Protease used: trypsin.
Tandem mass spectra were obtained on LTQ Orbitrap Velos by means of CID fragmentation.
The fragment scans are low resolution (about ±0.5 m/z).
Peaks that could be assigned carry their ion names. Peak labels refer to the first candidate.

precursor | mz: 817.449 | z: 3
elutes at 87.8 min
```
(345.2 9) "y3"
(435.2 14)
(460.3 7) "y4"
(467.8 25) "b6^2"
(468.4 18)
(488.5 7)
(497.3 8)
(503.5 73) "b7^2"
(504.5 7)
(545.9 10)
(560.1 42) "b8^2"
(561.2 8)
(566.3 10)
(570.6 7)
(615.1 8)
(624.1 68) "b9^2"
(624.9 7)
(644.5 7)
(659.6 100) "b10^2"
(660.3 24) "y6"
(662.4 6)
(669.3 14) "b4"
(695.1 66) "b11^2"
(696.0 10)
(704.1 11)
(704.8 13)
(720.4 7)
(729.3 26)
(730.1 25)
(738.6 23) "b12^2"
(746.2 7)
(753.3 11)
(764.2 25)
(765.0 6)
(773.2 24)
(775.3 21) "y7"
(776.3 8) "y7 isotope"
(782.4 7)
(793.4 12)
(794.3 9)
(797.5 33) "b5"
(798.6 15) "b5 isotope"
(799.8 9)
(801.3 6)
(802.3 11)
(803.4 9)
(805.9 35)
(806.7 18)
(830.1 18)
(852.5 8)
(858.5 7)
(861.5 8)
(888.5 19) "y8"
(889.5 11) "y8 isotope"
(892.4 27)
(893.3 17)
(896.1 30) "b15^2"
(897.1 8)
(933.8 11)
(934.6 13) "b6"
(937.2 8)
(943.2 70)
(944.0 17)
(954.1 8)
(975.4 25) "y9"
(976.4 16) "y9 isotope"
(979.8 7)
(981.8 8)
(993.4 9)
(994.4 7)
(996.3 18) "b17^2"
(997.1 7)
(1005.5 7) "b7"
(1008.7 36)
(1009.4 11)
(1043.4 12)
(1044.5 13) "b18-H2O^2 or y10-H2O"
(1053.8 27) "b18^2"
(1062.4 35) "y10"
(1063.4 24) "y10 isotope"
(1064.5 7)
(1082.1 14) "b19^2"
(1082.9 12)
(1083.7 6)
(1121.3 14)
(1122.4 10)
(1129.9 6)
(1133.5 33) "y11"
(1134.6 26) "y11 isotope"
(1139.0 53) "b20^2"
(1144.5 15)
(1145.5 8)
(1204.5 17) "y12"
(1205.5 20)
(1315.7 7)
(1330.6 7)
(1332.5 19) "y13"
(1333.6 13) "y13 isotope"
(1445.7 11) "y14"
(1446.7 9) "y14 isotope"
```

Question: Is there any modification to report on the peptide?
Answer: Yes; a TMT 6/10/11-plex tag on the N-terminus.

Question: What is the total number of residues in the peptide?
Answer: Peptide length = 21 residues.

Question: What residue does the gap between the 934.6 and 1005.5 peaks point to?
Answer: The residue matching the gap of 70.9 is alanine (A), residue mass 71.0.

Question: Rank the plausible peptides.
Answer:
  [TMT6plex]-VQLVQHAIQAASSIDAEDGLR | firm, 99%

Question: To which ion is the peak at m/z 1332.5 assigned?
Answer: The peak at m/z 1332.5 is assigned to y13, which represents the last 13 residues (QAASSIDAEDGLR), charge 1+.

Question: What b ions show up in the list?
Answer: b4, b5, b6, b7, b8, b9, b10, b11, b12, b15, b17, b18, b19 and b20.

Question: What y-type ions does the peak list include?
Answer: y3, y4, y6, y7, y8, y9, y10, y11, y12, y13 and y14.